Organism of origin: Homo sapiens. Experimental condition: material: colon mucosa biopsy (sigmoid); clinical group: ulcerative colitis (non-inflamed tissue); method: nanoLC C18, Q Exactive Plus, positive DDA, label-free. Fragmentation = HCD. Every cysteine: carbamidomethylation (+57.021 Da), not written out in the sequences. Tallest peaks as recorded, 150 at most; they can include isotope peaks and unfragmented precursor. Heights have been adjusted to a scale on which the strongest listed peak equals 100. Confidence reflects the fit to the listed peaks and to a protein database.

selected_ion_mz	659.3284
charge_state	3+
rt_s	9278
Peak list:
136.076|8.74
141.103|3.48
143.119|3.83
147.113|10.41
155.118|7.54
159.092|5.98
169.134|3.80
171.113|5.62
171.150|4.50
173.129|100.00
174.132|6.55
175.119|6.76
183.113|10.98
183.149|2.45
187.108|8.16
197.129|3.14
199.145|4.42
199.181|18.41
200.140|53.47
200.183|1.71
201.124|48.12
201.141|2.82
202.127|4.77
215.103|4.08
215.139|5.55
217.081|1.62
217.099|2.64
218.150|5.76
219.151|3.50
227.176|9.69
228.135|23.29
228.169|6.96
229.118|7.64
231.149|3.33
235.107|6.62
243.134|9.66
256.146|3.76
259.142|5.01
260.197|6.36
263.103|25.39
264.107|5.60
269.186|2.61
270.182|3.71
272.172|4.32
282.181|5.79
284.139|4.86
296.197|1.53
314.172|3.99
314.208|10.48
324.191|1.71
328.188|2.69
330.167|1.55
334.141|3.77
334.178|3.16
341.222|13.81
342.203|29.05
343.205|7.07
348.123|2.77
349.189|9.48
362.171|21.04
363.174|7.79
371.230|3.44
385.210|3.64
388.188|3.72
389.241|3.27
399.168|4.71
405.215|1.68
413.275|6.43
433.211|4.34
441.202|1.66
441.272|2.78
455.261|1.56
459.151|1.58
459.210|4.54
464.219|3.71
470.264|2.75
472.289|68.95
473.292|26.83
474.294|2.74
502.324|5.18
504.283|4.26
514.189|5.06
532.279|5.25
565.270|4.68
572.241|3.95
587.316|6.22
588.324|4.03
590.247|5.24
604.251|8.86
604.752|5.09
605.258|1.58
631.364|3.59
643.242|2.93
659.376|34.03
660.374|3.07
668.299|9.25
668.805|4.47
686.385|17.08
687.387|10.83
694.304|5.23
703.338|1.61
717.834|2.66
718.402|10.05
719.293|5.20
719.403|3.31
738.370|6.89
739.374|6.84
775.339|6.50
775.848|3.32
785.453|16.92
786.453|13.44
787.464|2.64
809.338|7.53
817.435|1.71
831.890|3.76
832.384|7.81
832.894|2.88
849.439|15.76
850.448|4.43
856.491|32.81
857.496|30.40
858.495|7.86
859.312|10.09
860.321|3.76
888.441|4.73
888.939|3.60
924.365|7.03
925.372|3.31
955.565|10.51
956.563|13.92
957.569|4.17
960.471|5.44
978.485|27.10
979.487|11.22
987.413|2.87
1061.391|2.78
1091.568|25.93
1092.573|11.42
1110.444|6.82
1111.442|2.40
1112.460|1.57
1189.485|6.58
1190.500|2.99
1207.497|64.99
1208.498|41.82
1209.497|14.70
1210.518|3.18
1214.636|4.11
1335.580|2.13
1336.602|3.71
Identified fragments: [(147.113, "y1"), (218.150, "y2"), (349.189, "y3"), (464.219, "y4"), (565.270, "y5"), (694.304, "y6"), (809.338, "y7"), (924.365, "y8"), (1110.444, "y9"), (1207.497, "y10"), (604.251, "y10^2"), (1335.580, "y11"), (668.299, "y11^2"), (717.834, "y12^2"), (831.890, "y14^2"), (201.124, "b2"), (314.208, "b3"), (200.140, "y2-H2O"), (1189.485, "y10-H2O"), (183.113, "b2-H2O"), (296.197, "b3-H2O"), (173.129, "a2"), (328.188, "internal LDV"), (342.203, "internal LLD"), (348.123, "internal TDM"), (399.168, "internal PWD"), (441.272, "internal LLDV"), (643.242, "internal PWDDE"), (159.092, "imm(W)"), (174.132, "a2 iso1"), (201.141, "y2-H2O iso1"), (202.127, "b2 iso1"), (343.205, "internal LLD iso1"), (604.752, "y10^2 iso1"), (605.258, "y10^2 iso2"), (668.805, "y11^2 iso1"), (925.372, "y8 iso1"), (1111.442, "y9 iso1"), (1208.498, "y10 iso1"), (1209.497, "y10 iso2")]
Possible identities:
1. SILLDVKPWDDETDMAK (near certain)
Mods: none
Molecular formula: C87H138N20O30S
Theoretical neutral mass: 1974.9608 Da
Mass error: +1.3 ppm
Precursor neutral mass: 1974.963 Da
Probable co-eluting peptide: FDVVAVVDPVTR, charge 2, m/z 658.87; its peaks: y1 175.119, b2 263.103, b3 362.171, y4 472.289, b5 532.279, y5 587.316, y6 686.385, y7 785.453, y8 856.491, y9 955.565